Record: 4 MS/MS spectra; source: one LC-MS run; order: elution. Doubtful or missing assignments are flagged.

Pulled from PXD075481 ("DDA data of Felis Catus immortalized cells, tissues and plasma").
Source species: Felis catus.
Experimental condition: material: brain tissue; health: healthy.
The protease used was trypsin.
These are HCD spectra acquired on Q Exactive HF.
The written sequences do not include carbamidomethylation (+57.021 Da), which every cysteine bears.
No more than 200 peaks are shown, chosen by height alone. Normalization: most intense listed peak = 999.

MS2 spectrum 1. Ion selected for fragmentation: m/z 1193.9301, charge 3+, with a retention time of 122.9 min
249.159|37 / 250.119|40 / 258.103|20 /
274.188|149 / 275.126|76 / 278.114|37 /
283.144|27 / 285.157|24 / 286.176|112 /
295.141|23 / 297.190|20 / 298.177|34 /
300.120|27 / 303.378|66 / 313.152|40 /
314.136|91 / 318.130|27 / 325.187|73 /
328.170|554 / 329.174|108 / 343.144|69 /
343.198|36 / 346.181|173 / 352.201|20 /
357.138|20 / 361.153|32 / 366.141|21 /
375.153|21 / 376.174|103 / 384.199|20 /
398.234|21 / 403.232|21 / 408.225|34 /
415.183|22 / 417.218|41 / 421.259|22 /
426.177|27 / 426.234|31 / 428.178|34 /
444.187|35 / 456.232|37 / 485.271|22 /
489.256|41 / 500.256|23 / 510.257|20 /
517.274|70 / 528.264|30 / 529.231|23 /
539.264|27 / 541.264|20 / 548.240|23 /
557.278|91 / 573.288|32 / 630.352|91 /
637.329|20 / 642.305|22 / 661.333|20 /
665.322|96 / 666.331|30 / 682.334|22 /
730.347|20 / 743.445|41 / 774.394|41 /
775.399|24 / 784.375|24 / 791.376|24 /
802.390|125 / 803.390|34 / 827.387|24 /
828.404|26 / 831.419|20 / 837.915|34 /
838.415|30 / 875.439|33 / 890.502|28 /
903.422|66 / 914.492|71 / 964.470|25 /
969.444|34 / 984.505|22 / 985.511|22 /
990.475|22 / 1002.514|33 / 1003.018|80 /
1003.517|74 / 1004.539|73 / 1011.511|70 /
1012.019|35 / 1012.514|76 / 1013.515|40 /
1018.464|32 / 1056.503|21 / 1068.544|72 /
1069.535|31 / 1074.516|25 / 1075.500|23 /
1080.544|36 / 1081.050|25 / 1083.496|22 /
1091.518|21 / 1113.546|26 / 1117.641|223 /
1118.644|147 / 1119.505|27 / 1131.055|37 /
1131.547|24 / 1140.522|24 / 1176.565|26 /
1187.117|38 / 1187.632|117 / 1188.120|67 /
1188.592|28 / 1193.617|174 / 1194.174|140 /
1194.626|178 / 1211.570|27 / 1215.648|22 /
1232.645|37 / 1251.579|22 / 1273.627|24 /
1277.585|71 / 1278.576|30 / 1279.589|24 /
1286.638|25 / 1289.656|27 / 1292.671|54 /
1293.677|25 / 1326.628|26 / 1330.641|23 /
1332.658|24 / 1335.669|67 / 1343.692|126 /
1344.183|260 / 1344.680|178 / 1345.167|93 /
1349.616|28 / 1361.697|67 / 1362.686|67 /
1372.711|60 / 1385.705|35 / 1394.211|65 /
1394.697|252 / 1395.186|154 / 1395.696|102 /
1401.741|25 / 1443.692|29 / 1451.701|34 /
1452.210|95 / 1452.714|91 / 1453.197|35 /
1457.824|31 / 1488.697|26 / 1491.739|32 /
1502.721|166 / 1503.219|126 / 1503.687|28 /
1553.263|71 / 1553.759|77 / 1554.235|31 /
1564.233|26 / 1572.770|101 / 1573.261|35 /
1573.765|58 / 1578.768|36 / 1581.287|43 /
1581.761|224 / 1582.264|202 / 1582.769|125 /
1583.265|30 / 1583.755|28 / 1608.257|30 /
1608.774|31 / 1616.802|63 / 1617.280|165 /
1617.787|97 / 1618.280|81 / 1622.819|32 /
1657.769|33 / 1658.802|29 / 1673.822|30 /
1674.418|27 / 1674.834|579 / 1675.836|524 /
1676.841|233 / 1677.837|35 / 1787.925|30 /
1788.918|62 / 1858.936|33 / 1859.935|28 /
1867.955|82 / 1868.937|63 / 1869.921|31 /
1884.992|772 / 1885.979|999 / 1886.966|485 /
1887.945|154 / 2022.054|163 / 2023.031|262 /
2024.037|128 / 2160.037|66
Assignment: MTIAGTTDTPTDITHHPIPSEEDINFILNEVR via the M+2 peak (75%) / MTIAGTTDTPTDITHHPIPSEEDIN[+0.9840]FILNEVR via the M+1 peak (25%)
A deamidated peptide is hard to tell from a heavier isotope of the unmodified one.
Taxon: Felis catus
Neutral mass: 3578.768 Da (M+2 peak)
Identified fragments (top candidate): 274.188 (y2), 403.232 (y3), 517.274 (y4), 630.352 (y5), 743.445 (y6), 890.502 (y7), 1004.539 (y8), 1117.641 (y9), 1232.645 (y10), 1361.697 (y11), 1674.834 (y14), 837.915 (y14(2+)), 1787.925 (y15), 1884.992 (y16), 2022.054 (y17), 1011.511 (y17(2+)), 1187.117 (y20(2+)), 1343.692 (y23(2+)), 1394.211 (y24(2+)), 1451.701 (y25(2+)), 1581.287 (y28(2+)), 1616.802 (y29(2+)), 346.181 (b3), 417.218 (b4), 791.376 (b8), 500.256 (y4-NH3), 1215.648 (y10-NH3), 1867.955 (y16-NH3), 1002.514 (y17-H2O(2+)), 1003.018 (y17-NH3(2+)), 1286.638 (y22-NH3(2+)), 1385.705 (y24-NH3(2+)), 1572.770 (y28-NH3(2+)), 1608.257 (y29-NH3(2+)), 328.170 (b3-H2O), 456.232 (b5-H2O), 557.278 (b6-H2O), 275.126 (HH internal), 286.176 (TIA internal), 298.177 (IPS internal), 300.120 (TTD-H2O internal), 314.136 (DTP internal), 318.130 (TTD internal), 343.198 (TIAG internal), 352.201 (ITH internal), 375.153 (GTTD internal), 376.174 (THH internal), 415.183 (TDTP internal), 489.256 (ITHH internal), 528.264 (PTDIT internal), 329.174 (b3-H2O+i), 838.415 (y14(2+)+i), 1003.517 (y17-NH3(2+)+i), 1012.019 (y17(2+)+i), 1012.514 (y17(2+)+2i), 1118.644 (y9+i), 1344.183 (y23(2+)+i), 1344.680 (y23(2+)+2i), 1452.210 (y25(2+)+i), 1452.714 (y25(2+)+2i), 1573.261 (y28-NH3(2+)+i), 1573.765 (y28-NH3(2+)+2i), 1675.836 (y14+i), 1676.841 (y14+2i), 1677.837 (y14+3i), 1788.918 (y15+i)

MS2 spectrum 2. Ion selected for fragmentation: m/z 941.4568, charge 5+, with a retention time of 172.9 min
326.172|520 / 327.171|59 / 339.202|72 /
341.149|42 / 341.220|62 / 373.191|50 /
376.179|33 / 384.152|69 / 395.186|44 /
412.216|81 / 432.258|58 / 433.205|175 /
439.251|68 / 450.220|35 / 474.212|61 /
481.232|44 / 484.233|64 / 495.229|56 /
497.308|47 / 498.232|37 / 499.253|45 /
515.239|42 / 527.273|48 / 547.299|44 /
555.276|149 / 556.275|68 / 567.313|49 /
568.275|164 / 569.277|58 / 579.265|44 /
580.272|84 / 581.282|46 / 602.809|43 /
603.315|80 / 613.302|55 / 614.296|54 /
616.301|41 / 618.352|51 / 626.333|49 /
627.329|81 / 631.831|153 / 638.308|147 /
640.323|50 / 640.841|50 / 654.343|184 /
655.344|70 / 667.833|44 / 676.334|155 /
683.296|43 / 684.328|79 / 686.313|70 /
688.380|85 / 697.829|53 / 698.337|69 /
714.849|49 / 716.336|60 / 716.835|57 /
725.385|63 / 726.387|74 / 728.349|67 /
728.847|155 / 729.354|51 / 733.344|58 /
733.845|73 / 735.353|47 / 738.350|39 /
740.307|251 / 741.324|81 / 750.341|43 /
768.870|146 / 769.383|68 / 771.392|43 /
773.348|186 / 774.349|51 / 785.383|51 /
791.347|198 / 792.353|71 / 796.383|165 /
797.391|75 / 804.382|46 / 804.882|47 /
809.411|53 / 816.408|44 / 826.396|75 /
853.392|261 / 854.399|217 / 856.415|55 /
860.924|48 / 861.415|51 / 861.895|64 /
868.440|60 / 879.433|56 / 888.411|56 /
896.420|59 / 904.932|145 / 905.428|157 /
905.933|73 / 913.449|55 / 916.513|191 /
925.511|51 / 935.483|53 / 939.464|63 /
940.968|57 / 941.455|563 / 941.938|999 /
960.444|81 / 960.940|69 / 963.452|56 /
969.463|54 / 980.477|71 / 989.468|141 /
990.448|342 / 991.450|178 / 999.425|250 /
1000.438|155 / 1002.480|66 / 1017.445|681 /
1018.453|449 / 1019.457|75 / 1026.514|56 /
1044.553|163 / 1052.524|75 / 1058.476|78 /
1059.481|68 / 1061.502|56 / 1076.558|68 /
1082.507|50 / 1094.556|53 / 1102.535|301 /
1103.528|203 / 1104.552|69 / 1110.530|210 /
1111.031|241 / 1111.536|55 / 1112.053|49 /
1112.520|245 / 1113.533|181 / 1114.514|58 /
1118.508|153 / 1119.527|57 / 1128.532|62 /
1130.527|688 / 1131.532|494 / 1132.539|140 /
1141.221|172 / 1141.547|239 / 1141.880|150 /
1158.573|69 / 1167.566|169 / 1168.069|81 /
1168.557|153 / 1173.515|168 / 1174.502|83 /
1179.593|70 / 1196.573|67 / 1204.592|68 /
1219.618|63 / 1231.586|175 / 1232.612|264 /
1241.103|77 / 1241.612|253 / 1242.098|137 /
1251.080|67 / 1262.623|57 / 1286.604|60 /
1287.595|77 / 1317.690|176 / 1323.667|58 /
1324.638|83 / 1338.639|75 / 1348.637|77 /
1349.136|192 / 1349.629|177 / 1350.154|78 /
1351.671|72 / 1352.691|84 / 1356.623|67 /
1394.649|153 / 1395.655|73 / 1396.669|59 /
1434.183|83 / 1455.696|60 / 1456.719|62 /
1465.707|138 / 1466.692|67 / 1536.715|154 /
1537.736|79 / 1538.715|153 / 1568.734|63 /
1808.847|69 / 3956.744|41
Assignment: EFGWRDPELPEVIQMLQHQFPSVQSNAAAYLQHLCFGDNK via the M+3 peak (85%)
Bond coverage: 24 of 39
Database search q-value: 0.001
Taxon: Felis catus
Neutral mass: 4702.248 Da (M+3 peak)
Identified fragments: 376.179 (y3), 433.205 (y4), 580.272 (y5), 740.307 (y6), 853.392 (y7), 990.448 (y8), 1118.508 (y9), 1231.586 (y10), 616.301 (y10(2+)), 1394.649 (y11), 697.829 (y11(2+)), 1465.707 (y12), 733.344 (y12(2+)), 1536.715 (y13), 768.870 (y13(2+)), 804.382 (y14(2+)), 861.415 (y15(2+)), 1808.847 (y16), 904.932 (y16(2+)), 1110.530 (y20(2+)), 1082.507 (y28(3+)), 1158.573 (y30(3+)), 676.334 (b5), 791.347 (b6), 888.411 (b7), 1017.445 (b8), 1130.527 (b9), 614.296 (b10(2+)), 1356.623 (b11), 1455.696 (b12), 728.349 (b12(2+)), 1167.566 (b19(2+)), 1241.103 (b20(2+)), 896.420 (y16-NH3(2+)), 960.444 (y17-NH3(2+)), 773.348 (b6-H2O), 999.425 (b8-H2O), 1112.520 (b9-H2O), 1026.514 (b17-NH3(2+)), 1094.556 (b18-H2O(2+)), 1232.612 (b20-NH3(2+)), 1324.638 (b22-NH3(2+)), 1538.715 (b26-NH3(2+)), 1102.535 (a9), 326.172 (PEV internal), 341.220 (VIQ internal), 373.191 (IQM internal), 498.232 (RDPE internal), 499.253 (PSVQS internal), 515.239 (GWRD internal), 567.313 (PEVIQ internal), 698.337 (y11(2+)+i), 728.847 (b12(2+)+i), 729.354 (b12(2+)+2i), 733.845 (y12(2+)+i), 774.349 (b6-H2O+i), 792.353 (b6+i), 804.882 (y14(2+)+i), 854.399 (y7+i), 905.428 (y16(2+)+i), 905.933 (y16(2+)+2i), 960.940 (y17-NH3(2+)+i), 991.450 (y8+i), 1018.453 (b8+i), 1019.457 (b8+2i), 1111.031 (y20(2+)+i), 1111.536 (y20(2+)+2i), 1113.533 (b9-H2O+i), 1131.532 (b9+i), 1132.539 (b9+2i), 1168.069 (b19(2+)+i), 1241.612 (b20(2+)+i), 1395.655 (y11+i), 1396.669 (y11+2i)

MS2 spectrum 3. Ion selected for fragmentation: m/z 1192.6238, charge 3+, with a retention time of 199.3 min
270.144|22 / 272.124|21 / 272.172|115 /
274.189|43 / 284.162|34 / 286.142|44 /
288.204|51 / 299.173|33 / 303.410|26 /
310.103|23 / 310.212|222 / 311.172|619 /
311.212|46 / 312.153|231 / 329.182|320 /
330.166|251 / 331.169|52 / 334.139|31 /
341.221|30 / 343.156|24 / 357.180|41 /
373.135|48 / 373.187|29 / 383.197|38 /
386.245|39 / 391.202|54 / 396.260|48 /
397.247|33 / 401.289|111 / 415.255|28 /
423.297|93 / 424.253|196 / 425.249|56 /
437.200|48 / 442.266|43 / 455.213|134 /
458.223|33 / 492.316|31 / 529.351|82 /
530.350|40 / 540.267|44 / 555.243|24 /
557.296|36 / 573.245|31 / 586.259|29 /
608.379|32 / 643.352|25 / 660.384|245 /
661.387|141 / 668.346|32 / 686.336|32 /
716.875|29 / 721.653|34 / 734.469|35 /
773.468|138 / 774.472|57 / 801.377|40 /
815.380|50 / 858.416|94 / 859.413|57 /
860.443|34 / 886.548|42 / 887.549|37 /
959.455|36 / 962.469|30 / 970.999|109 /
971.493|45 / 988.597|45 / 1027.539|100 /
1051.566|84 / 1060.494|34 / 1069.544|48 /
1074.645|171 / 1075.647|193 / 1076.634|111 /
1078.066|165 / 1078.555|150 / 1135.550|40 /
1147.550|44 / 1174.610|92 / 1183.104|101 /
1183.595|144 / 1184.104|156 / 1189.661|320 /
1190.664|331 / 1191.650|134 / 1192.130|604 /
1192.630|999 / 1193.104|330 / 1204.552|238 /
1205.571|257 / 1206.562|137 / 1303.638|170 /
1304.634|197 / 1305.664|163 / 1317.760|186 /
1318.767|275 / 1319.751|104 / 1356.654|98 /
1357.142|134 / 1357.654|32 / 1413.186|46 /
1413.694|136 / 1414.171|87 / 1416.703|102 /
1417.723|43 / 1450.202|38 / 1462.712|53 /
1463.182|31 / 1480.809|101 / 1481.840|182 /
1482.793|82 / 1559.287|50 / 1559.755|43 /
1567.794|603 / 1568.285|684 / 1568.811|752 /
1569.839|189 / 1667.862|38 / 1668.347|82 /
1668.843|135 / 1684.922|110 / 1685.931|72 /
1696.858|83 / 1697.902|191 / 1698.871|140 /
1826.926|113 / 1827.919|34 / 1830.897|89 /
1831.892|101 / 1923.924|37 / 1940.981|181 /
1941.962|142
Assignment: IQSIPLVIGQFLEAVDQNTAIVGSTTGSNYYVR and a sodium ion in place of a proton (+21.982 Da), position not fixed by the fragments (90%)
Taxon: Felis catus
Neutral mass: 3574.850 Da
Identified fragments: 274.189 (y2), 801.377 (y6), 858.416 (y7), 959.455 (y8), 1060.494 (y9), 1147.550 (y10), 1204.552 (y11), 1303.638 (y12), 1416.703 (y13), 1830.897 (y17), 1356.654 (y25(2+)), 1413.186 (y26(2+)), 1462.712 (y27(2+)), 1567.794 (y29(2+)), 1667.862 (y31(2+)), 329.182 (b3), 442.266 (b4), 1559.287 (y29-NH3(2+)), 311.172 (b3-H2O), 312.153 (b3-NH3), 424.253 (b4-H2O), 286.142 (AVD internal), 299.173 (IGQ internal), 310.212 (PLV internal), 341.221 (AIVG internal), 423.297 (IPLV internal), 608.379 (PLVIGQ internal), 859.413 (y7+i), 1304.634 (y12+i), 1413.694 (y26(2+)+i), 1568.285 (y29(2+)+i), 1831.892 (y17+i)

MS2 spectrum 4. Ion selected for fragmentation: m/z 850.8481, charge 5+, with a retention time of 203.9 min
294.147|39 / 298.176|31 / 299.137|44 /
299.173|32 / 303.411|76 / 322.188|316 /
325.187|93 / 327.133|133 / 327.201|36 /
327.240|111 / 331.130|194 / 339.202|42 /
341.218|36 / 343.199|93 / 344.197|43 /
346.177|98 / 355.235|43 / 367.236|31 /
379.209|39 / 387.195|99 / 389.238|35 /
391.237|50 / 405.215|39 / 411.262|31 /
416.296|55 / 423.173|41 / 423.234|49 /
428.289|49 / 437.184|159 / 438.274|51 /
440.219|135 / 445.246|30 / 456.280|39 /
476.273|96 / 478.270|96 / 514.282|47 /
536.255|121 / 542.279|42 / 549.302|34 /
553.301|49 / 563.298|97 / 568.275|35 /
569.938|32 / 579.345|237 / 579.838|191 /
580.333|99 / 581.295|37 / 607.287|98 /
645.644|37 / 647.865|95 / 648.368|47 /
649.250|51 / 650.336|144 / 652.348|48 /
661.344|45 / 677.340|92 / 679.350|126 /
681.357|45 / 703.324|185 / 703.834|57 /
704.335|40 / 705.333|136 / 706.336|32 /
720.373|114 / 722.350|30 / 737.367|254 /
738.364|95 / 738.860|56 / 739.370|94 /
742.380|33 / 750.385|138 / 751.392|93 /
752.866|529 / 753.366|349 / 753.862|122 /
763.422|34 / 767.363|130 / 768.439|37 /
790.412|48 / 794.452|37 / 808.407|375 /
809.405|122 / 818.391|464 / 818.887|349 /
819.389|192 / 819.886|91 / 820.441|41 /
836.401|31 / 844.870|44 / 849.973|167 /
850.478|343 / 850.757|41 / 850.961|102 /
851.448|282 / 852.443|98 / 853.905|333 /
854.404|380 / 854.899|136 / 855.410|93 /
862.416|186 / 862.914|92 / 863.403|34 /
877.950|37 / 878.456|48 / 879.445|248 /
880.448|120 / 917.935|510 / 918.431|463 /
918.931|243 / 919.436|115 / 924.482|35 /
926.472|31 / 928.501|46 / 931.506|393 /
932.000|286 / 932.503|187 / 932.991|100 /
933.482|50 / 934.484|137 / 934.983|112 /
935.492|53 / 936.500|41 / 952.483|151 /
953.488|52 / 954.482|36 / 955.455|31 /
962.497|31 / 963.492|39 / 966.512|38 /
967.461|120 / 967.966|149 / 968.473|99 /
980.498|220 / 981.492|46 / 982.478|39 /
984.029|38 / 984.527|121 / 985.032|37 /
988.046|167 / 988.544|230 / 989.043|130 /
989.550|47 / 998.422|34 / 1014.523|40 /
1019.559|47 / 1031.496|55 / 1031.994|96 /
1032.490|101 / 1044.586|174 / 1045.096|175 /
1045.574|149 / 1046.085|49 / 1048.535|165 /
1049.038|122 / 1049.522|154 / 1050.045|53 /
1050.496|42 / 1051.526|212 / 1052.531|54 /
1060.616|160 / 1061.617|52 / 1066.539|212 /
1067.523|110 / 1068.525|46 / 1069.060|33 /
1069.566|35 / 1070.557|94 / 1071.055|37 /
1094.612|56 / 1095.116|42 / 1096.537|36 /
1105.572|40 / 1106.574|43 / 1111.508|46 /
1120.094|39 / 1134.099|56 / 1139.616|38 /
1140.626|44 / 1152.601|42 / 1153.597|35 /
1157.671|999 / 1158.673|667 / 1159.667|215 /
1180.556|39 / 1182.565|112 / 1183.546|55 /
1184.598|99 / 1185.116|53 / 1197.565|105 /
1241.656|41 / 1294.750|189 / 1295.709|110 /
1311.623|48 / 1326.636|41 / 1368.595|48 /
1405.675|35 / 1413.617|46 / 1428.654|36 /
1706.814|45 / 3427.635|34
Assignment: AHLTSAADIWSHDVMAQVQVLLYYLQHPPISFAELKR via the M+2 peak (95%)
Bond coverage: 21 of 36
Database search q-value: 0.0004
Taxon: Felis catus
Neutral mass: 4249.204 Da (M+2 peak)
Identified fragments: 416.296 (y3), 1060.616 (y9), 1157.671 (y10), 579.345 (y10(2+)), 1294.750 (y11), 647.865 (y11(2+)), 768.439 (y13(2+)), 931.506 (y15(2+)), 988.046 (y16(2+)), 1044.586 (y17(2+)), 322.188 (b3), 423.234 (b4), 581.295 (b6), 652.348 (b7), 767.363 (b8), 1066.539 (b10), 1405.675 (b13), 703.324 (b13(2+)), 752.866 (b14(2+)), 818.391 (b15(2+)), 1706.814 (b16), 853.905 (b16(2+)), 917.935 (b17(2+)), 967.461 (b18(2+)), 1031.496 (b19(2+)), 1140.626 (y10-NH3), 563.298 (b6-H2O), 1048.535 (b10-H2O), 568.275 (b11-H2O(2+)), 1185.116 (b22-H2O(2+)), 298.176 (PIS internal), 299.137 (YY-CO internal), 299.173 (AQV internal), 327.133 (YY internal), 327.201 (VQV internal), 341.218 (QVL internal), 379.209 (LQH internal), 405.215 (YLQ internal), 440.219 (LYY internal), 445.246 (PISF internal), 553.301 (LLYY internal), 648.368 (y11(2+)+i), 753.366 (b14(2+)+i), 753.862 (b14(2+)+2i), 818.887 (b15(2+)+i), 819.389 (b15(2+)+2i), 819.886 (b15(2+)+3i), 854.404 (b16(2+)+i), 854.899 (b16(2+)+2i), 918.431 (b17(2+)+i), 918.931 (b17(2+)+2i), 919.436 (b17(2+)+3i), 932.000 (y15(2+)+i), 932.503 (y15(2+)+2i), 967.966 (b18(2+)+i), 968.473 (b18(2+)+2i), 988.544 (y16(2+)+i), 989.043 (y16(2+)+2i), 989.550 (y16(2+)+3i), 1031.994 (b19(2+)+i), 1032.490 (b19(2+)+2i), 1045.096 (y17(2+)+i), 1061.617 (y9+i), 1158.673 (y10+i), 1159.667 (y10+2i)